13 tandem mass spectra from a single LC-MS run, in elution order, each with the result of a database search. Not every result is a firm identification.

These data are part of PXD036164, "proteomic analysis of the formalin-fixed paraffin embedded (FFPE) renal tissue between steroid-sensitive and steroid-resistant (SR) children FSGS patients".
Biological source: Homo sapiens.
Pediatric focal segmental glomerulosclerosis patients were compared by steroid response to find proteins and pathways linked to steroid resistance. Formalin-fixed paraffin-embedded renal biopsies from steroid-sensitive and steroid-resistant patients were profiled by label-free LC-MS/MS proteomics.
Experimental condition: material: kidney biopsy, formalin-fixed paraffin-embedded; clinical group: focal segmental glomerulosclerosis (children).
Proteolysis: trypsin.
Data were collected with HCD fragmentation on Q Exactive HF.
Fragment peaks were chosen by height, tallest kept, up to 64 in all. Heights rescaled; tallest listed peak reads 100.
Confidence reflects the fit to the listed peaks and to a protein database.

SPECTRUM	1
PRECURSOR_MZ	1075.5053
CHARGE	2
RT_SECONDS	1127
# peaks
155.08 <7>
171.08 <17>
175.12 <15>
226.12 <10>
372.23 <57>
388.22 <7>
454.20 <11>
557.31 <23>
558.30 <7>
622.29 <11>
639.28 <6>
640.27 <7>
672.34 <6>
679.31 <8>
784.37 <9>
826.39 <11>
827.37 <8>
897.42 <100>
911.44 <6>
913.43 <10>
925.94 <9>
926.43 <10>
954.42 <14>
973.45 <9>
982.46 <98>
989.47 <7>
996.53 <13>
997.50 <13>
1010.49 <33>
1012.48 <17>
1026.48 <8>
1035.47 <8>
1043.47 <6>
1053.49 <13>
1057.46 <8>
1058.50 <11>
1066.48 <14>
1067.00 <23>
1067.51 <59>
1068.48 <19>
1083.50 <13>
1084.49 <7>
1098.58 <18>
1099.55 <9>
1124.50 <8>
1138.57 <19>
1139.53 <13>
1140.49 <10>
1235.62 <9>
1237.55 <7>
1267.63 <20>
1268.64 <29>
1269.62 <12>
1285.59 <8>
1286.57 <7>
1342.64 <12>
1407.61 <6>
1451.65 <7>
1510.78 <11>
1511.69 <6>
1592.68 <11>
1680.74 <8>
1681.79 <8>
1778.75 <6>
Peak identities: 155.08: int GP | 171.08: int P[Oxidation]G | 226.12: int QP | 372.23: y4 | 454.20: b5 | 557.31: y6 | 672.34: y7 | 897.42: y20^2 | 913.43: y10 | 925.94: y21^2 | 973.45: y22-H2O^2 | 982.46: y22^2 | 1010.49: y11 | 1066.48: precursor-H2O^2 | 1067.51: y12 | 1140.49: b13 | 1237.55: b14 | 1267.63: y14-H2O | 1285.59: y14 | 1342.64: y15 | 1407.61: b16 | 1778.75: b20
Likeliest peptide: GEP[Oxidation]GPP[Oxidation]GP[Oxidation]AGFAGPP[Oxidation]GADGQPGAK (50%) / GEP[Oxidation]GP[Oxidation]P[Oxidation]GPAGFAGPP[Oxidation]GADGQPGAK (20%)
Too few site-determining ions to place the modification firmly.
Measured neutral mass: 2148.996 Da

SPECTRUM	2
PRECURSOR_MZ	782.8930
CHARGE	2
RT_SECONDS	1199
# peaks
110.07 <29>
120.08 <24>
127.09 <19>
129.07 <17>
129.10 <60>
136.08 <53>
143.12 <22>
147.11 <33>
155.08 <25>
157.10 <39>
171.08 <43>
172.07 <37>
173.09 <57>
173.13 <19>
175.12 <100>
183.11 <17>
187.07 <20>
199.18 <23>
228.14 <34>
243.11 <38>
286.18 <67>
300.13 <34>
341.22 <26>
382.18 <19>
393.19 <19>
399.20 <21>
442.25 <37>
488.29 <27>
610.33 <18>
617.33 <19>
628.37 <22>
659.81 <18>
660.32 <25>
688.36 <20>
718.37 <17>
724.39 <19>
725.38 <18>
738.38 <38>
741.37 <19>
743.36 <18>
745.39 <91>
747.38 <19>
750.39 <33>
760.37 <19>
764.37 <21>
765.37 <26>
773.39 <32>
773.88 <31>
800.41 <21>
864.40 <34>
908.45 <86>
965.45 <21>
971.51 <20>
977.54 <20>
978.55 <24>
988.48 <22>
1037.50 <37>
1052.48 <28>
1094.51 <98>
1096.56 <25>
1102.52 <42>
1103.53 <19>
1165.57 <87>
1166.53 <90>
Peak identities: 155.08: b2-H2O | 173.09: b2 | 175.12: y1 | 286.18: b3 | 341.22: int LIN | 393.19: y3 | 660.32: y5-H2O | 741.37: b8-NH3 | 773.88: precursor-H2O^2 | 864.40: y7 | 965.45: y8 | 988.48: y9-CH4SO | 1052.48: y9 | 1166.53: y10
Likeliest peptide: TALINSTGEE[Carbamidomethyl]VAM[Oxidation]R (45%) / TALINSTGE[Carbamidomethyl]EVAM[Oxidation]R (25%)
Too few site-determining ions to place the modification firmly.
Measured neutral mass: 1563.771 Da

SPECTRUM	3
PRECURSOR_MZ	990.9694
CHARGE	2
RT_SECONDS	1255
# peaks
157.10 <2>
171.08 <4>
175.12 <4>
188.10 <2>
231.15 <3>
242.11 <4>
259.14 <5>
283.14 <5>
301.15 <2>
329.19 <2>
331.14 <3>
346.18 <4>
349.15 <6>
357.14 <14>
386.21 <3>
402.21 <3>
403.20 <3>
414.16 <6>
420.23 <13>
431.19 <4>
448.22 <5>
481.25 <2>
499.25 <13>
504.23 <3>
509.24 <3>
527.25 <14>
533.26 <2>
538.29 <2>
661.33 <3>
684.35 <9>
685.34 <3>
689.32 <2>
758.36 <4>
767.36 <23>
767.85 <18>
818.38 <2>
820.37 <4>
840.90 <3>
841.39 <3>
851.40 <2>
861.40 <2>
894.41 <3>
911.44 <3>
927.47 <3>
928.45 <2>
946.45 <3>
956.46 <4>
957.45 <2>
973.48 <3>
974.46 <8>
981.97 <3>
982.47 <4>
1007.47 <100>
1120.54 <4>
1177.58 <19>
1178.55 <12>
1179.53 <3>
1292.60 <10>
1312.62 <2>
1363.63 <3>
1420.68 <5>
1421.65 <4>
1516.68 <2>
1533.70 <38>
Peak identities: none made
Likeliest peptide: unidentified
Measured neutral mass: 1979.924 Da

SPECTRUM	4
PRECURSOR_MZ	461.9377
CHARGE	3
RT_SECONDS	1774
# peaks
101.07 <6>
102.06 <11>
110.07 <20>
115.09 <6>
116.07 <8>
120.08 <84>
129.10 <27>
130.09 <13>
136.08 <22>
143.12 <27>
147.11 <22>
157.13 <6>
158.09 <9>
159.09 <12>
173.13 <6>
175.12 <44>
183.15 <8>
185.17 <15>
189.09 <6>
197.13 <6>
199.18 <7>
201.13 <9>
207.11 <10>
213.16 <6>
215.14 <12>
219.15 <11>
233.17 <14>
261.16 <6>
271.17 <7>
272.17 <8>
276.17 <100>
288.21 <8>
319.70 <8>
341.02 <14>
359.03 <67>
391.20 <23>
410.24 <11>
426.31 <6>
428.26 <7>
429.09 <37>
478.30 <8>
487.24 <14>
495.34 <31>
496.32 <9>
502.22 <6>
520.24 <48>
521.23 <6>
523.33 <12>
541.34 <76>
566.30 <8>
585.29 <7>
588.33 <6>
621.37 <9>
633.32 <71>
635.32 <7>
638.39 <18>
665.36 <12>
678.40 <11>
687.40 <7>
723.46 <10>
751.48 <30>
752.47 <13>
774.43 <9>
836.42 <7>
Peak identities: 102.06: immonium E | 158.09: y1-NH3 | 175.12: y1 | 271.17: b5^2 | 276.17: y2 | 319.70: b6^2 | 391.20: y3 | 426.31: b4 | 502.22: y4-H2O | 520.24: y4 | 523.33: b5-H2O | 541.34: b5 | 621.37: b6-NH3 | 633.32: y5 | 638.39: b6 | 751.48: b7
Likeliest peptide: IK[Methyl]IGDPLLEDTR (80%) / IKIGD[Methyl]PLLEDTR (5%)
Too few site-determining ions to place the modification firmly.
Measured neutral mass: 1382.791 Da

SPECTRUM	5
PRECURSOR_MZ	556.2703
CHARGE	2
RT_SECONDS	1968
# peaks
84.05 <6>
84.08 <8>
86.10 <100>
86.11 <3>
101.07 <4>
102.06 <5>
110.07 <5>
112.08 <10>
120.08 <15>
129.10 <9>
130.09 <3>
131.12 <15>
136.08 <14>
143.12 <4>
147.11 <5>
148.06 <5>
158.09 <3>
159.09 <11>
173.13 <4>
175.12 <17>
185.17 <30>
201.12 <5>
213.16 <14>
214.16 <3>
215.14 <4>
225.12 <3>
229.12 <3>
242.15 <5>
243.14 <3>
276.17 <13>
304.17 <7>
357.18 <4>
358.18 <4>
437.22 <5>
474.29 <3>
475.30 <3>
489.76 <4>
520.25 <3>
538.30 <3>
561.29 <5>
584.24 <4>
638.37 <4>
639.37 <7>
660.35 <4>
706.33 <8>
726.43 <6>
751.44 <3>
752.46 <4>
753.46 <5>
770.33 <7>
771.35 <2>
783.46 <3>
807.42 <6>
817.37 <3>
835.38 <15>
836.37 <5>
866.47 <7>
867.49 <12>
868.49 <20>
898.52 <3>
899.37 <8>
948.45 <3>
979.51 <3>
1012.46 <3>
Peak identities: 84.05: immonium E-H2O | 86.10: immonium L/I | 102.06: immonium E | 120.08: immonium F | 158.09: y1-NH3 | 159.09: immonium W | 175.12: y1 | 185.17: a2 | 213.16: b2 | 437.22: y3 | 520.25: y4-CH4SO | 584.24: y4 | 706.33: y5-CH4SO | 770.33: y5 | 835.38: y6-CH4SO | 899.37: y6 | 1012.46: y7
Likeliest peptide: VLEWM[Oxidation]FN[Deamidated]R (85%)
Modified residues: oxidation on M5 and deamidation on N7
Backbone bonds with an ion: 6 of 7
Measured neutral mass: 1110.526 Da
Residues the ladder does not order: F6-N7

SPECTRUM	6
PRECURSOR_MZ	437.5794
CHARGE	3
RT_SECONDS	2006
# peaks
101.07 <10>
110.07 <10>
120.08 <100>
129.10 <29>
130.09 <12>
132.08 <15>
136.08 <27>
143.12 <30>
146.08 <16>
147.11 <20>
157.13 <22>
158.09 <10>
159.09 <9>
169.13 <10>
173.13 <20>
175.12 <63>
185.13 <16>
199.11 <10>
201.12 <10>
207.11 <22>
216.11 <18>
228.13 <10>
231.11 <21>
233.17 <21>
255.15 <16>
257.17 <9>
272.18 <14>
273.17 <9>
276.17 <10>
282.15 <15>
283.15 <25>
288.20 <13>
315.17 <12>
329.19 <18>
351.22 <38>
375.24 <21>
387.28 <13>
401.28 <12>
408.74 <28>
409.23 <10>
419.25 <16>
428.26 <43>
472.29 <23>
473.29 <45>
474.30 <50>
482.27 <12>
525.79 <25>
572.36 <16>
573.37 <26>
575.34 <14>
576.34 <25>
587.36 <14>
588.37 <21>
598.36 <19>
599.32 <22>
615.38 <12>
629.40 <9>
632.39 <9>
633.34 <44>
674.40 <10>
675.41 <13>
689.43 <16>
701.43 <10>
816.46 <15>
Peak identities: none made
Likeliest peptide: not identified
Measured neutral mass: 1309.716 Da

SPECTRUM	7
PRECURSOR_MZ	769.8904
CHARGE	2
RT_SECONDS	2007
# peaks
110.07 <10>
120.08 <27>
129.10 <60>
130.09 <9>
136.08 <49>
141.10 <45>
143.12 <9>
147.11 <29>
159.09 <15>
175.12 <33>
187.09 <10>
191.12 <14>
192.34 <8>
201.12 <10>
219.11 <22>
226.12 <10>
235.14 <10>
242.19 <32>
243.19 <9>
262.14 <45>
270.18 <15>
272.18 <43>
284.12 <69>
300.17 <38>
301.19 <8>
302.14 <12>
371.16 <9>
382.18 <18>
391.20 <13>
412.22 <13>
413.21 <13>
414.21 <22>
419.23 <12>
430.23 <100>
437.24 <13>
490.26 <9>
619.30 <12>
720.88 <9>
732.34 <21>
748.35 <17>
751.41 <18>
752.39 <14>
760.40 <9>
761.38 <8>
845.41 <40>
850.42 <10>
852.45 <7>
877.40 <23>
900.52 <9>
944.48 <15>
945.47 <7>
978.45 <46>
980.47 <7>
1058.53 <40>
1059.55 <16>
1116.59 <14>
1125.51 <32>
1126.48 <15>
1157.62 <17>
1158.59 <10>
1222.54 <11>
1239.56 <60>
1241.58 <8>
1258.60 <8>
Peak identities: 120.08: immonium F | 136.08: immonium Y | 175.12: y1 | 191.12: a2 | 219.11: b2 | 382.18: b3 | 414.21: y3-H2O | 732.34: y5 | 761.38: precursor-NH3^2 | 845.41: y6 | 944.48: y7 | 1058.53: y8
Likeliest peptide: AFYVNVLNE[Carbamidomethyl]EQR (50%) / AFYVNVLNEE[Carbamidomethyl]QR (20%)
Too few site-determining ions to place the modification firmly.
Measured neutral mass: 1537.766 Da

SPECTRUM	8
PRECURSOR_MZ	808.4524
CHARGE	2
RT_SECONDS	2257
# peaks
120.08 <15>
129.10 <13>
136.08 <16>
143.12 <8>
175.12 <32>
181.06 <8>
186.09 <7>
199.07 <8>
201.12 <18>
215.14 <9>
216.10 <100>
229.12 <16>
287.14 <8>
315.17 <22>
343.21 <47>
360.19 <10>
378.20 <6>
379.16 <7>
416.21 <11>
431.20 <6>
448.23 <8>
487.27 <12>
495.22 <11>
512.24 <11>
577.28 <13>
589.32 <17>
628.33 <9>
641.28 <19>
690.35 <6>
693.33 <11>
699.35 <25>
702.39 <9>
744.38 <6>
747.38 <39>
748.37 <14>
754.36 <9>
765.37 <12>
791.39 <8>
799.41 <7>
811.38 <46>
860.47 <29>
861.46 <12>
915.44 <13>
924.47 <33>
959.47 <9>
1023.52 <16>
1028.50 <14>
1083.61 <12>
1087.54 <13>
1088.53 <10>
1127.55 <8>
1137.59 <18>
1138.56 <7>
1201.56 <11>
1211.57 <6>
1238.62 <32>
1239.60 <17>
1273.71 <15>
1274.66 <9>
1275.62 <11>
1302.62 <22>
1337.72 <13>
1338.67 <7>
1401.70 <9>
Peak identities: 120.08: immonium F | 175.12: y1 | 186.09: b2 | 287.14: b3 | 343.21: y3 | 1083.61: y10
Likeliest peptide: ANTFVAELK[Methyl]GLDPAR (45%) / ANTFVAE[Methyl]LKGLDPAR (40%)
Too few site-determining ions to place the modification firmly.
Measured neutral mass: 1614.890 Da

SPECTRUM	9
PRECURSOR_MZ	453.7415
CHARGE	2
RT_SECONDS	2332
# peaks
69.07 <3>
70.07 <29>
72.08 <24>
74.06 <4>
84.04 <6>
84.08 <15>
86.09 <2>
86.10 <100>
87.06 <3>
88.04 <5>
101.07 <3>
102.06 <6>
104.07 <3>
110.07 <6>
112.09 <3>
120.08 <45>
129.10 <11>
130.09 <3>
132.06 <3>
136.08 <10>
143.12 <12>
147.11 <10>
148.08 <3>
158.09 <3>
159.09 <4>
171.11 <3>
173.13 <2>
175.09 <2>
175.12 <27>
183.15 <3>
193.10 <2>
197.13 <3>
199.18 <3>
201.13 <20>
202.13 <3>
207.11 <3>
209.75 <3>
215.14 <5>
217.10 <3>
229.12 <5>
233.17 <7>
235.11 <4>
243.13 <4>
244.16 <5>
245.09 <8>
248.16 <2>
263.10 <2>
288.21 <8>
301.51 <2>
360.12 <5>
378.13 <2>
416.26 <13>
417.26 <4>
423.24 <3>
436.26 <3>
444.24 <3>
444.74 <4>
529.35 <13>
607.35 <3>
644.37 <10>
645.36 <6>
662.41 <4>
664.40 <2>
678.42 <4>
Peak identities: 84.04: immonium Q-NH3 | 86.10: immonium L/I | 88.04: immonium D | 101.07: immonium Q | 112.09: immonium R-NH3 | 120.08: immonium F | 148.08: a1 | 158.09: y1-NH3 | 175.12: y1 | 201.13: int DI-CO | 229.12: int DI | 235.11: a2 | 245.09: b2-H2O | 263.10: b2 | 288.21: y2 | 360.12: b3-H2O | 378.13: b3 | 416.26: y3 | 529.35: y4 | 644.37: y5
Likeliest peptide: [Formyl]-FSDIQIR (80%) / FS[Formyl]DIQIR (5%)
Too few site-determining ions to place the modification firmly.
Measured neutral mass: 905.468 Da

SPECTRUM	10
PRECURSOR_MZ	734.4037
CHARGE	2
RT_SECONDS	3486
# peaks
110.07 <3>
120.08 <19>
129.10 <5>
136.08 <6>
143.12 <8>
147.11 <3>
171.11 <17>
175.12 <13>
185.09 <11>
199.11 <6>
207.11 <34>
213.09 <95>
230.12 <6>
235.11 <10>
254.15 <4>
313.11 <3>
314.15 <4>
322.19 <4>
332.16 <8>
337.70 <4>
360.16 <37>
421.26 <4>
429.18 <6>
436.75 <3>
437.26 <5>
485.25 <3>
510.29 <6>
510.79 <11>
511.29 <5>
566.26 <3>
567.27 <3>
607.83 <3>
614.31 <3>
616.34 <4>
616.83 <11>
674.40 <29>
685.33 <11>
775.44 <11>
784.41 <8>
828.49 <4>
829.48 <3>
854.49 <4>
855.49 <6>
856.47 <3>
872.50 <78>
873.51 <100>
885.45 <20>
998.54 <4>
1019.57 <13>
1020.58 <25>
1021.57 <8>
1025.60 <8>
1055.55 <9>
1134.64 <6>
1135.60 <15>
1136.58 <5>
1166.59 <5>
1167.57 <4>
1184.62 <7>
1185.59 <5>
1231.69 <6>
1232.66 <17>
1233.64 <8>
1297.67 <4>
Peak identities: 120.08: immonium F | 136.08: immonium Y | 143.12: a2 | 171.11: b2 | 175.12: y1 | 322.19: y2 | 485.25: y3 | 685.33: y5 | 784.41: y6 | 854.49: b9 | 885.45: y7 | 998.54: y8 | 1055.55: y9 | 1166.59: y10-H2O | 1167.57: y10-NH3 | 1184.62: y10 | 1297.67: y11
Likeliest peptide: VALT[Formyl]GLTVAEYFR (90%)
Modified residues: formylation on T4
Backbone bonds with an ion: 11 of 12
Measured neutral mass: 1466.793 Da
Residues the ladder does not order: V1-A2

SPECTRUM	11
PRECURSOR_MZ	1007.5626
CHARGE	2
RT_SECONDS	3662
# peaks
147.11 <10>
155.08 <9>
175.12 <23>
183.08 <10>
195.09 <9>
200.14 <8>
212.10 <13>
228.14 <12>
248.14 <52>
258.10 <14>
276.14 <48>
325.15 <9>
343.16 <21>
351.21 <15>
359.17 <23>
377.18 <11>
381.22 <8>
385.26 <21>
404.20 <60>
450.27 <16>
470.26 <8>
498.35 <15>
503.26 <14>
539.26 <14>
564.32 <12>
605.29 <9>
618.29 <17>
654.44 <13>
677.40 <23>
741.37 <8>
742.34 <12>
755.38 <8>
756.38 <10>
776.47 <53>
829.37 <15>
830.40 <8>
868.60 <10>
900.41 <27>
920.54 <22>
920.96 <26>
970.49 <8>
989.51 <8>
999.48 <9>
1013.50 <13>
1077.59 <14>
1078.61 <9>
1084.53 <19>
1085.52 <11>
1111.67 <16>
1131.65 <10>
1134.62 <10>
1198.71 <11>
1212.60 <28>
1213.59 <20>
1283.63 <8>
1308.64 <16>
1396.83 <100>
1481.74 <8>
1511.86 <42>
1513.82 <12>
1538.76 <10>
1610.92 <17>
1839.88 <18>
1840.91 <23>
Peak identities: 175.12: y1 | 248.14: a2 | 276.14: b2 | 343.16: int QVD | 385.26: y3 | 404.20: b3 | 498.35: y4 | 503.26: b4 | 618.29: b5 | 654.44: y6 | 1111.67: y11 | 1198.71: y12 | 1396.83: y14 | 1511.86: y15 | 1610.92: y16
Likeliest peptide: [Carbamidomethyl]-AFQVDPTSGSVTLGVLPLR (75%)
Measured neutral mass: 2013.111 Da

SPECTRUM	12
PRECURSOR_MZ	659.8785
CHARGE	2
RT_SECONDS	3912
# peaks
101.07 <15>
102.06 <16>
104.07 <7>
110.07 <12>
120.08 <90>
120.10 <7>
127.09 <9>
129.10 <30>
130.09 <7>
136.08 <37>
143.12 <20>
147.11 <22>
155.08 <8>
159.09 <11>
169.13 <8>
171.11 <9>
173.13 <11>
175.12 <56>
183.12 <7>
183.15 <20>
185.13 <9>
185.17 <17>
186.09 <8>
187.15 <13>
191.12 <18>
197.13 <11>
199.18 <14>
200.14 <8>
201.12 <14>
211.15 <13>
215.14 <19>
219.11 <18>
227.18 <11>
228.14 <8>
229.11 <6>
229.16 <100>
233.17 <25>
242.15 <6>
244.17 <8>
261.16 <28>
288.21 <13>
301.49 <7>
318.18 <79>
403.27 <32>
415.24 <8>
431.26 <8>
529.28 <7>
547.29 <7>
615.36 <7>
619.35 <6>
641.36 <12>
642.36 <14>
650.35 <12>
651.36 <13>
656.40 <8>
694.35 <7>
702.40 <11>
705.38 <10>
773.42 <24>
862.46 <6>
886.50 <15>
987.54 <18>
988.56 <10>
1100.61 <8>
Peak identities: 120.08: immonium F | 175.12: y1 | 191.12: a2 | 219.11: b2 | 288.21: y2 | 415.24: b4-H2O | 615.36: y10-H2O^2 | 651.36: precursor-NH3^2 | 773.42: y6 | 886.50: y7 | 987.54: y8 | 1100.61: y9
Likeliest peptide: AFLTLAE[Carbamidomethyl]DILR (40%) / AFLTLAED[Carbamidomethyl]ILR (30%)
Too few site-determining ions to place the modification firmly.
Measured neutral mass: 1317.742 Da

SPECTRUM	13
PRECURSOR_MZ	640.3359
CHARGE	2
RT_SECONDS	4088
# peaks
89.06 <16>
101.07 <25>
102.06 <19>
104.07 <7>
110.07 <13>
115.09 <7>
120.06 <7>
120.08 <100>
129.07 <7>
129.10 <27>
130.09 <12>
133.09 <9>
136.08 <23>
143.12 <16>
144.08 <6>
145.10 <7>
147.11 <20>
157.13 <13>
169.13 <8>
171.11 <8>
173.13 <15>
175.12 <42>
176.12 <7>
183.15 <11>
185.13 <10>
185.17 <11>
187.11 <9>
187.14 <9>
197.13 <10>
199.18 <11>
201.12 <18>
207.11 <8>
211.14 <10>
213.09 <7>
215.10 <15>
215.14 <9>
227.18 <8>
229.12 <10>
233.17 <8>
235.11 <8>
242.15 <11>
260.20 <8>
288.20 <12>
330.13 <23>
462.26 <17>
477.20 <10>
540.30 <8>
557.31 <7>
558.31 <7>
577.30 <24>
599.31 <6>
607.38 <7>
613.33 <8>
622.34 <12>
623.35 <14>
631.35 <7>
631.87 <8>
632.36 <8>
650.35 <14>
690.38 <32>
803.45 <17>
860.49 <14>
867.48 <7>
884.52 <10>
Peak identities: 120.08: immonium F | 175.12: y1 | 187.11: a2 | 215.10: b2 | 288.20: y2 | 330.13: b3 | 462.26: y4 | 477.20: b4 | 577.30: y5 | 690.38: y6 | 803.45: y7
Likeliest peptide: [Formyl]-SVDFLLDSSLR (80%)
Measured neutral mass: 1278.657 Da